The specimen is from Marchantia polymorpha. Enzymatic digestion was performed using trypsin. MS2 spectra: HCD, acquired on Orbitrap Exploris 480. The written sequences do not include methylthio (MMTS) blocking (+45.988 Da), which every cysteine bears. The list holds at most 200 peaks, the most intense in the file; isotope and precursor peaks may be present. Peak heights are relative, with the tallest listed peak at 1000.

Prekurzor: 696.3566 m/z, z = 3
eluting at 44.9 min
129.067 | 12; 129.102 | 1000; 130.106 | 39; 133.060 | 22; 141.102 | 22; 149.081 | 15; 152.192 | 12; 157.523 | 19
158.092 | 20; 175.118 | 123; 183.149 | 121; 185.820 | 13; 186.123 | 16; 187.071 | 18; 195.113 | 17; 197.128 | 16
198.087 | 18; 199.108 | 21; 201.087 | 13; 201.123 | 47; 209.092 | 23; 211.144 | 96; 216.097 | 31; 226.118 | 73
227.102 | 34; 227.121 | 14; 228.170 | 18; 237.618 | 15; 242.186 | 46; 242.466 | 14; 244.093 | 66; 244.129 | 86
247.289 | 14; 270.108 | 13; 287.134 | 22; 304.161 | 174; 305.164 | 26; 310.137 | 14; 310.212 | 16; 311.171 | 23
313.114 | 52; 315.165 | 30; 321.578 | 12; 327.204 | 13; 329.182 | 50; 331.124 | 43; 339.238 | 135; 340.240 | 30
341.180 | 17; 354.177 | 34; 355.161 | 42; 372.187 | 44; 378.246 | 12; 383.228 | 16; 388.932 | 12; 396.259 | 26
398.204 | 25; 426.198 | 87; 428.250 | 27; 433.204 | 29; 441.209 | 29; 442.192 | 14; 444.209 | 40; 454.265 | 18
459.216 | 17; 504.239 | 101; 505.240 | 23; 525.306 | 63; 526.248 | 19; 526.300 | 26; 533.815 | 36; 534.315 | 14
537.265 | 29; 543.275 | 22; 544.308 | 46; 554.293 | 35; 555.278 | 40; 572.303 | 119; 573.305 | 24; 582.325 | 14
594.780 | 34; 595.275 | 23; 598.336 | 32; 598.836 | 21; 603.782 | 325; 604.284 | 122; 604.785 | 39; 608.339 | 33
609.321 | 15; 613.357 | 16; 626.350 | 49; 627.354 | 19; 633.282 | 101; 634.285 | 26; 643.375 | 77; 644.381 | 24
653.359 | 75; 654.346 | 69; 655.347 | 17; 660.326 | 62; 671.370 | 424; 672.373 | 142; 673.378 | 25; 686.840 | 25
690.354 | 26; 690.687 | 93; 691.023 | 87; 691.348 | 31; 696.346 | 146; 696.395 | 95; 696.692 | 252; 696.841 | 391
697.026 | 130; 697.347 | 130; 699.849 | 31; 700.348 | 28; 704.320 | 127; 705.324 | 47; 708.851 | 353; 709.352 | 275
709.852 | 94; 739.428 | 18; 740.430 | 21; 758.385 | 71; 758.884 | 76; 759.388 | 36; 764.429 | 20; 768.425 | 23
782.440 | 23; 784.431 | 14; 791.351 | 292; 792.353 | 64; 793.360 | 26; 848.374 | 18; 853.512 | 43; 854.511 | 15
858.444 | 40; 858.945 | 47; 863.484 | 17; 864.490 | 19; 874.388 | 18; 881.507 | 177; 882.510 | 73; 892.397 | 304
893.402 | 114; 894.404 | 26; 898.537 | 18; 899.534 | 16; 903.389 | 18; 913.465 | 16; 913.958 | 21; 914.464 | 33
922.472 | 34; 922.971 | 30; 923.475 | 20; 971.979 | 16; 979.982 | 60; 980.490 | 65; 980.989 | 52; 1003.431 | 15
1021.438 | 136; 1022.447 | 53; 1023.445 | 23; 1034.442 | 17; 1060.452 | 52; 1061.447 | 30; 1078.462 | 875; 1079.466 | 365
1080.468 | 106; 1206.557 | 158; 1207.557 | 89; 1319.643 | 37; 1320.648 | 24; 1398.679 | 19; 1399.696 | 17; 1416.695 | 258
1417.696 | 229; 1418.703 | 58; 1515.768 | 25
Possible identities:
- KDQSLVPLKGETSAEAEER [99%]
Precursor mass error: -3.0 ppm | Intensity explained: 75% | Bond coverage: 18 of 18 | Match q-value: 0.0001 | Protein's organism: Marchantia polymorpha
Labelled peaks:
175.118	y1
304.161	y2
433.204	y3
504.239	y4
633.282	y5
704.320	y6
791.351	y7
892.397	y8
1021.438	y9
1078.462	y10
1206.557	y11
603.782	y11²⁺
1319.643	y12
660.326	y12²⁺
1416.695	y13
708.851	y13²⁺
1515.768	y14
758.385	y14²⁺
858.444	y16²⁺
922.472	y17²⁺
979.982	y18²⁺
244.129	b2
372.187	b3
459.216	b4
572.303	b5
671.370	b6
768.425	b7
881.507	b8
533.815	b10²⁺
598.336	b11²⁺
158.092	y1-NH3
287.134	y2-NH3
874.388	y8-H2O
1003.431	y9-H2O
1060.452	y10-H2O
594.780	y11-H2O²⁺
1398.679	y13-H2O
699.849	y13-H2O²⁺
913.465	y17-H2O²⁺
913.958	y17-NH3²⁺
226.118	b2-H2O
227.102	b2-NH3
354.177	b3-H2O
355.161	b3-NH3
441.209	b4-H2O
442.192	b4-NH3
554.293	b5-H2O
555.278	b5-NH3
653.359	b6-H2O
654.346	b6-NH3
525.306	b10-NH3²⁺
544.308	a5
643.375	a6
740.430	a7
853.512	a8
690.354	parent-H2O³⁺
690.687	parent-NH3³⁺
183.149	int PL-CO
186.123	int KG
187.071	int GE
197.128	int VP
198.087	int QS-H2O
201.087	int AE
201.123	int SL
211.144	int PL
216.097	int QS
242.186	int LK
244.093	int DQ
310.212	int LVP
311.171	int QSL-H2O
313.114	int DQS-H2O
315.165	int KGE
329.182	int QSL
331.124	int DQS
339.238	int PLK
396.259	int PLKG
428.250	int QSLV
444.209	int DQSL
626.350	int PLKGET
227.121	b2-H2O+i
305.164	y2+i
340.240	int PLK+i
505.240	y4+i
534.315	b10²⁺+i
573.305	b5+i
598.836	b11²⁺+i
604.284	y11²⁺+i
604.785	y11²⁺+2i
627.354	int PLKGET+i
634.285	y5+i
644.381	a6+i
655.347	b6-NH3+i
672.373	b6+i
673.378	b6+2i
691.023	parent-NH3³⁺+i
700.348	y13-H2O²⁺+i
705.324	y6+i
709.352	y13²⁺+i
709.852	y13²⁺+2i
758.884	y14²⁺+i
759.388	y14²⁺+2i
792.353	y7+i
793.360	y7+2i
854.511	a8+i
858.945	y16²⁺+i
882.510	b8+i
893.402	y8+i
894.404	y8+2i
914.464	y17-NH3²⁺+i
922.971	y17²⁺+i
923.475	y17²⁺+2i
980.490	y18²⁺+i
980.989	y18²⁺+2i
1022.447	y9+i
1023.445	y9+2i
1061.447	y10-H2O+i
1079.466	y10+i
1080.468	y10+2i
1207.557	y11+i
1320.648	y12+i
1417.696	y13+i
1418.703	y13+2i